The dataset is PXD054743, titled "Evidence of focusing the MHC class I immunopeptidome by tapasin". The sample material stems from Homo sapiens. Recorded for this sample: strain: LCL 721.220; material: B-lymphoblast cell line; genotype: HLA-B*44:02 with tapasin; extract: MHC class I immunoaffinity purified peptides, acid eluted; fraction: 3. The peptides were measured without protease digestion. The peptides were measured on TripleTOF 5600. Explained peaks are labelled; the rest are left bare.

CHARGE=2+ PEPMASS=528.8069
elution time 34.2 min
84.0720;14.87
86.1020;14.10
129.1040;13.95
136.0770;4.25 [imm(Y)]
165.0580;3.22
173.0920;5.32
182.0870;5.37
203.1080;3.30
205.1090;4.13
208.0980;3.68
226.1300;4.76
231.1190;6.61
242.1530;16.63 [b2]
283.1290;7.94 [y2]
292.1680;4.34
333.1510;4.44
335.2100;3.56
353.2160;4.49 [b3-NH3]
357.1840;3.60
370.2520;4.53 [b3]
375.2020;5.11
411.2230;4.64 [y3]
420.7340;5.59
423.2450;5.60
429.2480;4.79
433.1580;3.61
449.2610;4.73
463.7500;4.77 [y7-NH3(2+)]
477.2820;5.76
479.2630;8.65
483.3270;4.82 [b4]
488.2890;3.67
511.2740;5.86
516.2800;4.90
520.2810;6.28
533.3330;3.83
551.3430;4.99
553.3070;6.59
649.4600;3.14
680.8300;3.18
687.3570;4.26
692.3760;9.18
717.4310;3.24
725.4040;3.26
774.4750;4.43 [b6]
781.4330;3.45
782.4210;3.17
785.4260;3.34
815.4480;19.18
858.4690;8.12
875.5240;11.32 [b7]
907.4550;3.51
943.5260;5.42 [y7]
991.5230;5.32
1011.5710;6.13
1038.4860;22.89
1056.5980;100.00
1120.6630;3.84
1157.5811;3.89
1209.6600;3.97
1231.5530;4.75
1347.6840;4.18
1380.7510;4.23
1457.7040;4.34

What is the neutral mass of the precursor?
1055.599 Da, the result of (m/z minus 1.00728) times 2.

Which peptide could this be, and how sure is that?
1. LQKIYKTY (0.99)

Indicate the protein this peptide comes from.
Sorting nexin-14 (SNX14, Q9Y5W7), residues 393 to 400.